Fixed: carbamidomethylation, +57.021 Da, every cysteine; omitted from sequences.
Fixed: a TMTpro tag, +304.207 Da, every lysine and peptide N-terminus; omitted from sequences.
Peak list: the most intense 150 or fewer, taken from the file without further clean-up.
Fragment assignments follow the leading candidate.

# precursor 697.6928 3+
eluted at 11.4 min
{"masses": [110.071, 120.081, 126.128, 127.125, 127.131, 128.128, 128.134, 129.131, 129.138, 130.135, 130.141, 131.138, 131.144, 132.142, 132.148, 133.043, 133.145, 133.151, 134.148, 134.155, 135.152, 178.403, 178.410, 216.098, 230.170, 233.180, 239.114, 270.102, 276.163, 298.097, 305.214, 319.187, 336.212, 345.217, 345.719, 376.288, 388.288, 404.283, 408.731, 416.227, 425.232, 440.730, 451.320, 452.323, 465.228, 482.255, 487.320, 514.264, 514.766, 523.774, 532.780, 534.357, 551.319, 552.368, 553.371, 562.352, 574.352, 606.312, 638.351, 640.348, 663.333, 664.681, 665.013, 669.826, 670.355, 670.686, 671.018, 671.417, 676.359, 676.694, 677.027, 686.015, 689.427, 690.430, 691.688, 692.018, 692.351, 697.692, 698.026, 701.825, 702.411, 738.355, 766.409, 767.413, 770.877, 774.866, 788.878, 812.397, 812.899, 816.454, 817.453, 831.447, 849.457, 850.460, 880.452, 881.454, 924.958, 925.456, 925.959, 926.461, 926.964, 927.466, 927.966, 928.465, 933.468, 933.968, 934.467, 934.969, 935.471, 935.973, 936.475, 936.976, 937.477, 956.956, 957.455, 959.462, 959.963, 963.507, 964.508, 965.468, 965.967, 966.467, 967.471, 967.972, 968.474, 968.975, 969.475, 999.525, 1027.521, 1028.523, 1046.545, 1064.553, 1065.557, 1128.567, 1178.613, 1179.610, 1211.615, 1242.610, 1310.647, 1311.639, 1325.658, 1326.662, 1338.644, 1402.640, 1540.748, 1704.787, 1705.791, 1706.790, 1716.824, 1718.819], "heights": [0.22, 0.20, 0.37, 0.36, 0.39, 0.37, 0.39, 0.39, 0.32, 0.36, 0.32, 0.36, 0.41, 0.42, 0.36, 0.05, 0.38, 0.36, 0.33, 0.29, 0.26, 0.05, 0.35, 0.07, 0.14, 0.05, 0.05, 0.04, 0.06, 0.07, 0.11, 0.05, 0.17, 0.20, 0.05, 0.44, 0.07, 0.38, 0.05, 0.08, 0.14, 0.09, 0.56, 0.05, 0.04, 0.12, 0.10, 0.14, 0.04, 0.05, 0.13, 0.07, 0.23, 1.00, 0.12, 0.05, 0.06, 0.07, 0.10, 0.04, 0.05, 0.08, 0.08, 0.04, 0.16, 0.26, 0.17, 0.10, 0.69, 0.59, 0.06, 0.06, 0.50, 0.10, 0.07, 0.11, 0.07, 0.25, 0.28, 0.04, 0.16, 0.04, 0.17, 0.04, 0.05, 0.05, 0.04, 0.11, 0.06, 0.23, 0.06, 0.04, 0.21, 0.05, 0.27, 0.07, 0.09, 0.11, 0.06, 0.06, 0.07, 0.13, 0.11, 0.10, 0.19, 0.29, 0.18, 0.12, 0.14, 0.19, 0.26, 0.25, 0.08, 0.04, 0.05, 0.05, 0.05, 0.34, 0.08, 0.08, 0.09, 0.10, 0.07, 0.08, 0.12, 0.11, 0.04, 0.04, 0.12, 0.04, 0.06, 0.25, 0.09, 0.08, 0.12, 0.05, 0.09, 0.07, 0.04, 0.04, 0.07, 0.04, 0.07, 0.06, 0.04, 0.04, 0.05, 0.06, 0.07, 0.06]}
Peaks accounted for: 451.320 y1, 552.368 y2, 689.427 y3, 345.217 y3(2+), 849.457 y4, 425.232 y4(2+), 963.507 y5, 482.255 y5(2+), 1064.553 y6, 532.780 y6(2+), 1211.615 y7, 606.312 y7(2+), 1325.658 y8, 663.333 y8(2+), 1540.748 y10, 770.877 y10(2+), 404.283 b1, 551.319 b2, 638.351 b3, 766.409 b4, 880.452 b5, 1027.521 b6, 1128.567 b7, 1242.610 b8, 1402.640 b9, 534.357 y2-18, 671.417 y3-18, 336.212 y3-18(2+), 831.447 y4-18, 416.227 y4-18(2+), 1046.545 y6-18, 523.774 y6-18(2+), 487.320 b2-64, 574.352 b3-64, 702.411 b4-64, 816.454 b5-64, 1178.613 b8-64, 1338.644 b9-64, 376.288 a1, 999.525 a6, 676.359 prec-64(3+), 691.688 prec-18(3+), 692.018 prec-17(3+), 697.692 prec(3+), 216.098 SQ internal, 239.114 HT internal, 270.102 CH-28 internal, 298.097 CH internal, 110.071 imm. H, 120.081 imm. F, 133.043 imm. C(cam), 305.214 whole tag, 126.128 tag reporter, 127.125 tag reporter, 127.131 tag reporter, 128.128 tag reporter, 128.134 tag reporter, 129.131 tag reporter, 129.138 tag reporter, 130.135 tag reporter, 130.141 tag reporter, 131.138 tag reporter, 131.144 tag reporter, 132.142 tag reporter, 132.148 tag reporter, 133.145 tag reporter, 133.151 tag reporter, 134.148 tag reporter, 134.155 tag reporter, 135.152 tag reporter, 345.719 y3(2+) iso1, 452.323 y1 iso1, 553.371 y2 iso1, 676.694 prec-64(3+) iso1, 677.027 prec-64(3+) iso2, 690.430 y3 iso1, 692.351 prec-17(3+) iso1, 698.026 prec(3+) iso1, 767.413 b4 iso1, 817.453 b5-64 iso1, 850.460 y4 iso1, 881.454 b5 iso1, 964.508 y5 iso1, 1028.523 b6 iso1, 1065.557 y6 iso1, 1179.610 b8-64 iso1, 1326.662 y8 iso1
First choice: VM(+15.99)SQNFTNCHTK 0.99
Mass error: +1.5 ppm | Intensity explained: 74% | From protein: Ras GTPase-activating protein-binding protein 1 (G3BP1, Q13283) | Residues: 65-76 | Organism: Homo sapiens | Measured neutral mass: 2090.057 Da

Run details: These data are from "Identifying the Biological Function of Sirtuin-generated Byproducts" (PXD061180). Sample source (organism): Homo sapiens. Sample details: strain: HCT116; material: cell lysate; extract: soluble fraction after 48-58 °C heat gradient; multiplexed treatments: water control, O-acetyl-ADP-ribose, ADP-ribose, nicotinamide, NAD, AMP (1 mM each). Digestion of the proteins employed trypsin. Tandem mass spectra were obtained on Orbitrap Fusion Lumos by means of HCD fragmentation.